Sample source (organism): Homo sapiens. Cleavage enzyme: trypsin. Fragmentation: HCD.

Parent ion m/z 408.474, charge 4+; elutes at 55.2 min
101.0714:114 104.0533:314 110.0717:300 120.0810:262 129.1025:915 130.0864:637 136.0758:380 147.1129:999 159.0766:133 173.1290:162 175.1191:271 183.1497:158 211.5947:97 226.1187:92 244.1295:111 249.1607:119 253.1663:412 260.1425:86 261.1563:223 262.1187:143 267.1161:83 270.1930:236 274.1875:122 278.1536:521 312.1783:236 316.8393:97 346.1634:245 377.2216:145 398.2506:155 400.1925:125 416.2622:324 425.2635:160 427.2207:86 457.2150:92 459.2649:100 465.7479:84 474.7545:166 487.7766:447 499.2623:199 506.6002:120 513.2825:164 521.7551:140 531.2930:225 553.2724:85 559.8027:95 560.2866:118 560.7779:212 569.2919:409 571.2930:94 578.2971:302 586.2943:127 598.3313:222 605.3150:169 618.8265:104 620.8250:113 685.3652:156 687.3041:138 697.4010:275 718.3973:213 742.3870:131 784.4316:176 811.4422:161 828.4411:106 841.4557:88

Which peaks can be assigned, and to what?
101.0714	imm Q
104.0533	imm M
129.1025	y1-H2O
130.0864	y1-NH3
147.1129	y1
226.1187	int(SGV-H2O)
244.1295	int(SGV)
253.1663	b2-NH3
260.1425	y2-H2O
270.1930	b2
278.1536	y2
377.2216	y3
398.2506	b3
400.1925	int(RQD)
457.2150	int(RQDG)
459.2649	y8++
487.7766	y9++
506.6002	y14+++
513.2825	b4
531.2930	y10++
553.2724	b5-NH3
559.8027	y11++
569.2919	b11-H2O++
578.2971	b11++
618.8265	b12-H2O++

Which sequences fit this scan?
LRQDGSGVRADVVMK
Probability correct: 0.99

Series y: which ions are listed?
y1, y2, y3, y8, y9, y10, y11 and y14.

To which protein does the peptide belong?
Transmembrane protease serine 11D (TMPRSS11D, O60235), residues 105 to 119.

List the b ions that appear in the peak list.
b2, b3, b4 and b11.